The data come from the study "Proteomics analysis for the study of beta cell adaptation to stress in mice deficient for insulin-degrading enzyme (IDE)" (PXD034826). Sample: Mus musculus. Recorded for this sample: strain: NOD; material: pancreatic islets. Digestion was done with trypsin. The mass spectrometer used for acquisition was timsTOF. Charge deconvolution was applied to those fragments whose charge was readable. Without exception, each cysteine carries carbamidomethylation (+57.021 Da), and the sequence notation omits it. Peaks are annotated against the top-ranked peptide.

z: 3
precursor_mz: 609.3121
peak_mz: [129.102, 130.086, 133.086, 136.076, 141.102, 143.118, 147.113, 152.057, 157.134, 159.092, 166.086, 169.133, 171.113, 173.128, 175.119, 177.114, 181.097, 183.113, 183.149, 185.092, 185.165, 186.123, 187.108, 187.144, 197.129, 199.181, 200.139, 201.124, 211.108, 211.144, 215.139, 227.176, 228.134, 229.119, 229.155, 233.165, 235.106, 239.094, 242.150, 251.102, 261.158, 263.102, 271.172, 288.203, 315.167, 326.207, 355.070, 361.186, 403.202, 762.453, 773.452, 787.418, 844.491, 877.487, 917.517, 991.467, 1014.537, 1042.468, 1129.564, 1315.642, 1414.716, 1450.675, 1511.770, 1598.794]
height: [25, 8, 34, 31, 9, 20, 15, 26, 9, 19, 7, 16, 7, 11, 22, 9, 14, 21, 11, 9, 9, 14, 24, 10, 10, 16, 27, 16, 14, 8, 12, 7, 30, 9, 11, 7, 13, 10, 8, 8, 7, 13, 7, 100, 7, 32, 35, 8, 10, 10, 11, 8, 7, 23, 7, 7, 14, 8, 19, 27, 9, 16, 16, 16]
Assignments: 175.119 = y1 +R, 288.203 = y2 +I, 762.453 = y6, 1014.537 = y8 +HD, 1129.564 = y9 +D, 1315.642 = y10 +W, 1414.716 = y11 +V, 1511.770 = y12 +P, 1598.794 = y13 +S, 228.134 = b2 +LN, 315.167 = b3 +S, 211.108 = b2-NH3, 200.139 = a2, 159.092 = W immonium
Interpretation: LNSPVWDHDFVLDIR
Probability: 99%
Other candidates: none
PTMs: none
Chemical formula: C84H124N22O24
Theoretical neutral mass: 1824.9159 Da
Matched intensity: 33%
Cleavages seen: 9 of 14
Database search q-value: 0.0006
From protein: UDP-glucose:glycoprotein glucosyltransferase 1 (Uggt2, E9Q4X2)
Organism: Mus musculus
Order not fixed by the main ion series: L1-N2, H8-D9, F10-D13